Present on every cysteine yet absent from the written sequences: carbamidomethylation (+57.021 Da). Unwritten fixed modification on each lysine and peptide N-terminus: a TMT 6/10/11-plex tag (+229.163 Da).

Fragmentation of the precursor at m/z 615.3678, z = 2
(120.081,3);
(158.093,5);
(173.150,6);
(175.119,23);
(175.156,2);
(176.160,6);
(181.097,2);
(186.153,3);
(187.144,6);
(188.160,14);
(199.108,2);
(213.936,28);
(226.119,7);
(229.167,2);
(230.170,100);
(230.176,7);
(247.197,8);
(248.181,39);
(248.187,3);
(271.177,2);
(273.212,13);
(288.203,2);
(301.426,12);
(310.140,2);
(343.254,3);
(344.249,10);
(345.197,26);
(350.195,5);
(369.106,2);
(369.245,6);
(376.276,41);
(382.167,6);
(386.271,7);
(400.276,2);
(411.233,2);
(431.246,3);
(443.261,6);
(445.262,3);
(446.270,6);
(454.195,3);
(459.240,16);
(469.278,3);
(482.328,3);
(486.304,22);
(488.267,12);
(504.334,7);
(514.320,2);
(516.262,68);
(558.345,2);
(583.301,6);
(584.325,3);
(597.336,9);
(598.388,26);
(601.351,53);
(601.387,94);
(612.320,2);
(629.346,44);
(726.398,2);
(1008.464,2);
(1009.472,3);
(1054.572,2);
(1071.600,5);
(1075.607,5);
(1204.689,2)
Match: DNGIPQK
Match probability: 98%
Modified residues: only the fixed ones
Formula: C48[13C]8H94N12[15N]2O16
Calculated monoisotopic mass: 1228.7181 Da
Mass error: +2.4 ppm
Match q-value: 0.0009
Observed mass: 1228.721 Da
Order not shown by the fragments: none
Peak labels: {"intact tag": 230.170, "b1": 345.197, "y1": 376.276, "a2": 431.246, "b2": 459.240, "a3": 488.267, "y2": 504.334, "b3": 516.262, "a4": 601.351, "y3": 601.387, "b4-NH3": 612.320, "b4": 629.346, "b5": 726.398}

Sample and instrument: Taxonomy: Mus musculus. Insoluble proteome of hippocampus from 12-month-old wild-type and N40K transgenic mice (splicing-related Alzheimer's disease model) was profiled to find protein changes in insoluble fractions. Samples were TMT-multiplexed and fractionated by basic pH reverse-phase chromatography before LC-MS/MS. Sample details: run type: fraction series; material: hippocampus; time: 12 months of age; extract: RIPA-insoluble fraction (8 M urea, 2% SDS); tmt mix: wild type and N40K transgenic; fraction: 36. The digesting enzyme was trypsin. Spectra from Q Exactive HF, fragmentation method HCD.